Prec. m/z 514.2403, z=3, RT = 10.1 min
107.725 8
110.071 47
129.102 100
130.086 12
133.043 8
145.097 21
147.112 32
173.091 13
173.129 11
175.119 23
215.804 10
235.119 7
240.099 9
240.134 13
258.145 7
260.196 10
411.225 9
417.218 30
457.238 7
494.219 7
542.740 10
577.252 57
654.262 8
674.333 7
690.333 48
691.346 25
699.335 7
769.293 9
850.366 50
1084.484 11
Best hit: KEQAPHC(cam)IC(cam)ANGR, 99%
Calculated monoisotopic mass: 1539.7035 Da | Mass error: -2.8 ppm | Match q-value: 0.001 | Source protein: Alpha-2-macroglobulin (A2M, P01023) | Order not shown by the fragments: K1-E2, Q3-A4, A10-G12
Fragment assignments: immonium H 110.07; immonium C(cam) 133.04; y1 175.12; int(PH) 235.12; b2-H2O 240.13; b2 258.15; y4 417.22; b4 457.24; y8^2+ 494.22; y9^2+ 542.74; y5 577.25; b6-NH3 674.33; y6 690.33; b6 691.35; y7 850.37; y9 1084.48

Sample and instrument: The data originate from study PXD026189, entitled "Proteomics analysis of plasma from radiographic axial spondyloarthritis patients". The sample derives from Homo sapiens. Experimental condition: material: depleted plasma; treatment: adalimumab; clinical group: axial spondyloarthritis, non-responder. The protease here was trypsin. Source instrument: Q Exactive HF.